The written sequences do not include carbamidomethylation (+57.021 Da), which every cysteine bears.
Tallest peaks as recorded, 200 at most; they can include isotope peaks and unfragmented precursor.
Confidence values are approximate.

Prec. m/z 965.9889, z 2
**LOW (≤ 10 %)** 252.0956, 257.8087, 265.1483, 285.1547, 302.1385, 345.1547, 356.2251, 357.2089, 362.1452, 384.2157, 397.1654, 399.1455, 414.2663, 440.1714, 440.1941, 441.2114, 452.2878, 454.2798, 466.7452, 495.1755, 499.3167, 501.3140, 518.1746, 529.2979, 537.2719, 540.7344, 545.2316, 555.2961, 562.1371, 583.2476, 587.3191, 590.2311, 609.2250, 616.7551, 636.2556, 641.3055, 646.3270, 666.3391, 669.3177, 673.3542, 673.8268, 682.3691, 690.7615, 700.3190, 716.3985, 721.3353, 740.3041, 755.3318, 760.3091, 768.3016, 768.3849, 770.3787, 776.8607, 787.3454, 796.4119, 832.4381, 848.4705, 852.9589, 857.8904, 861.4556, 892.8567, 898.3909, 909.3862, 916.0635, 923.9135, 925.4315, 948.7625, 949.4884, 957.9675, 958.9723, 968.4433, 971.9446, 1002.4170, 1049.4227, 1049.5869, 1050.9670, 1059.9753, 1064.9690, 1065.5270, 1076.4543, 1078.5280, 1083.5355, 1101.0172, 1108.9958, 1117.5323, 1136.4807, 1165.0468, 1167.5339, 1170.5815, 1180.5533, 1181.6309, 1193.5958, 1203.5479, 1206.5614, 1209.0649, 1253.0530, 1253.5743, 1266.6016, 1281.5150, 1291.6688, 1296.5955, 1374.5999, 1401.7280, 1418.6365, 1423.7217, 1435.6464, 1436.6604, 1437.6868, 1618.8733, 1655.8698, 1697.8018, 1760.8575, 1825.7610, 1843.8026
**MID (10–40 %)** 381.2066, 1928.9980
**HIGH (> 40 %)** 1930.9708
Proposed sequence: VANVIVDHSLQDCVFSK, 90%
Chemical formula: C84H135N23O27S
Monoisotopic mass: 1929.9618 Da
Intensity explained: 30%
Protein: MIF4G domain-containing protein (Mif4gd, Q3UBZ5)
Organism: Mus musculus
Neutral mass: 1929.963 Da
What each peak is: y3 (381.2066); y6 (755.3318); y9 (1083.5355); y15 (1760.8575); b3 (285.1547); b4 (384.2157); b8 (848.4705); b12 (1291.6688); b12²⁺ (646.3270); b15 (1697.8018); y10-NH3 (1203.5479); a4 (356.2251); precursor (1930.9708)

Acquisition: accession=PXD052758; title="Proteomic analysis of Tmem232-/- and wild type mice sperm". Source organism: Mus musculus. Proteins were subjected to digestion with trypsin. Mass spectrometer: timsTOF Pro. The peak lists were processed by MaxQuant, which moves fragments of known charge to their 1+ m/z.